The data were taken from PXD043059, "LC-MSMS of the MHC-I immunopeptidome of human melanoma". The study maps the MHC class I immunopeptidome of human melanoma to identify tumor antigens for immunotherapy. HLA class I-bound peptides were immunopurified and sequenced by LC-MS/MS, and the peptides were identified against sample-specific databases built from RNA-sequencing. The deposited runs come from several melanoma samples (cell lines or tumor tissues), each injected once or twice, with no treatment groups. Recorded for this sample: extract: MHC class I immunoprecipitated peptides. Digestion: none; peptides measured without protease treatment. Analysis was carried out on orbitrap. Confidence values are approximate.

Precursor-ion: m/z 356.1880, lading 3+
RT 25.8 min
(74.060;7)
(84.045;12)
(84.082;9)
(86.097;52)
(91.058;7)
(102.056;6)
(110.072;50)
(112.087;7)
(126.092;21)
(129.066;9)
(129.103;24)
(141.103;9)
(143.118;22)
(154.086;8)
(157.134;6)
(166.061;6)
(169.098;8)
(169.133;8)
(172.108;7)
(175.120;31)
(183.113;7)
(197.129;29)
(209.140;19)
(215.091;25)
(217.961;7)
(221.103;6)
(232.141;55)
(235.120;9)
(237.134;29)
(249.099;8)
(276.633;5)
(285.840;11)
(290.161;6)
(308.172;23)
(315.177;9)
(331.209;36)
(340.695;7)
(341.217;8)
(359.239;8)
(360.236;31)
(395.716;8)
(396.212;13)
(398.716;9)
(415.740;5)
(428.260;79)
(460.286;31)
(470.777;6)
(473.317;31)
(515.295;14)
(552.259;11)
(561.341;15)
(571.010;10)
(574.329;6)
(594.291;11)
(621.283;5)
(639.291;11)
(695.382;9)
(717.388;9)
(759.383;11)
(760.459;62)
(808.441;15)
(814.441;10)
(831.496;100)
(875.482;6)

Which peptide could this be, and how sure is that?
{"AVHPM[+15.9949]SPVGR": 0.99}

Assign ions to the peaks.
110.072: H immonium, 112.087: R-NH3 immonium, 143.118: a2, 175.120: y1, 232.141: y2, 276.633: b5++, 290.161: b3-H2O, 308.172: b3, 331.209: y3, 428.260: y4, 515.295: y5, 552.259: b5, 621.283: b6-H2O, 639.291: b6, 695.382: y7-CH4SO, 759.383: y7
Probably co-isolated: HVIEDIKGR/3 at m/z 356.21, with 237.134: b2, 360.236: y3, 473.317: y4, 594.291: b5, 717.388: y6